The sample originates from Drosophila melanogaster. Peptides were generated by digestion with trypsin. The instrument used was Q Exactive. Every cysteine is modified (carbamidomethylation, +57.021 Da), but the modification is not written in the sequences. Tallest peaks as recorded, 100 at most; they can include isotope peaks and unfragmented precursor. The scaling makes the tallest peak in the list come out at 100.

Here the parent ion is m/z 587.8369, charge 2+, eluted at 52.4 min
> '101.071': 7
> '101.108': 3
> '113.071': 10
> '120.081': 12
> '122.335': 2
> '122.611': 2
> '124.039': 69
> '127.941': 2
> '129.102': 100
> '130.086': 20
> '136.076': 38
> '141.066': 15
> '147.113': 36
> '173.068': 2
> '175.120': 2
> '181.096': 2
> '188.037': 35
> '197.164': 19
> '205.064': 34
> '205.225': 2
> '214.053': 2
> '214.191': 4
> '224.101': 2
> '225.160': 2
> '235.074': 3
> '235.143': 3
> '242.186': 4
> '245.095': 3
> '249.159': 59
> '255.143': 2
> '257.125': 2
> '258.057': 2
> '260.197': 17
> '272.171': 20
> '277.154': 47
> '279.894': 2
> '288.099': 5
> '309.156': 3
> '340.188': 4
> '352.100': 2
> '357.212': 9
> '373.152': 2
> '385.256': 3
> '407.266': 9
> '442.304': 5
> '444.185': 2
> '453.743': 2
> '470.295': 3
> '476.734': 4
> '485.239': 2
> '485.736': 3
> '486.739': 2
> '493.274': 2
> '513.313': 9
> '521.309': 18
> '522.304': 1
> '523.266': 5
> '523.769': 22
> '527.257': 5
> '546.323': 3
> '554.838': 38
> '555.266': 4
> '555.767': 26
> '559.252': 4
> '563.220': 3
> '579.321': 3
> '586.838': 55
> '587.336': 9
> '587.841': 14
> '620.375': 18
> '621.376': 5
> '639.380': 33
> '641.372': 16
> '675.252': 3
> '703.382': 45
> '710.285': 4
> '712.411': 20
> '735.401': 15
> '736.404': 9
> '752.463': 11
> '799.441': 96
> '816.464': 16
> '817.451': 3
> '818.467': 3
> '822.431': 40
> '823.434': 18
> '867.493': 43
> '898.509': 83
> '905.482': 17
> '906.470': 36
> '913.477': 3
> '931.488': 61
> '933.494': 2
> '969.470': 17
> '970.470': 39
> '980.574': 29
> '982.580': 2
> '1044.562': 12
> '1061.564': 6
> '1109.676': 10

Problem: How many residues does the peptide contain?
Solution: Its length is 10 residues.

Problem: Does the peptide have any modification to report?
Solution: No modifications to list.

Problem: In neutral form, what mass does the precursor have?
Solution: Applying (m/z − 1.00728) × 2 yields 1173.659 Da.

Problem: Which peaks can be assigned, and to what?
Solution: 175.120 (y1) | 272.171 (y2) | 385.256 (y3) | 513.313 (y4) | 641.372 (y5) | 712.411 (y6) | 799.441 (y7) | 898.509 (y8) | 1061.564 (y9) | 277.154 (b2) | 255.143 (y2-NH3) | 249.159 (a2) | 579.321 (precursor-NH3²⁺) | 101.071 (immonium Q) | 136.076 (immonium Y)

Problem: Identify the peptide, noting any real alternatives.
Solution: LYVSAQQIPR
Posterior probability: 90%
Probably mixed in: GM[Oxidation]M[Oxidation]SDVNFLK (2+, m/z 587.27): 147.113 (y1) | 205.064 (b2) | 260.197 (y2) | 352.100 (b3) | 407.266 (y3) | 521.309 (y4) | 620.375 (y5) | 735.401 (y6) | 822.431 (y7) | 969.470 (y8)